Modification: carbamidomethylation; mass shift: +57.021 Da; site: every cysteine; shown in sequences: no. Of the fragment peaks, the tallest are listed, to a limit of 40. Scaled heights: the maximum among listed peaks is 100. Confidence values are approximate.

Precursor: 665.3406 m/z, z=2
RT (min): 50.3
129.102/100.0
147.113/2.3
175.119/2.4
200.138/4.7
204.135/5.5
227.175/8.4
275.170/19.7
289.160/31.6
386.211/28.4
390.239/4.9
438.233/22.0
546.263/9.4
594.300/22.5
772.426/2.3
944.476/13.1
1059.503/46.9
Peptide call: AAKN[Deamidated]GDLIAADNR
P(correct): 99%
Modifications: deamidation on N4 | Formula: C54H92N18O21 | Theoretical neutral mass: 1328.6684 Da | Cleavages seen: 7 of 12 | Observed mass: 1328.667 Da
Ions assigned: 1059.503 y_10, 289.160 y_2, 594.300 y_11(2+), 944.476 y_9, 546.263 y_5, 227.175 LI internal, 200.138 AK internal, 175.119 y_1, 772.426 y_7

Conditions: Origin (species): Pseudomonas putida KT2440. Sample details: strain: PaW85 (KT2440 isogenic); material: whole cells; genotype: rluA deletion; medium: M9 glucose + casamino acids; time: mid-log phase. Cleavage enzyme: trypsin. The mass spectrometer used for acquisition was LTQ Orbitrap XL.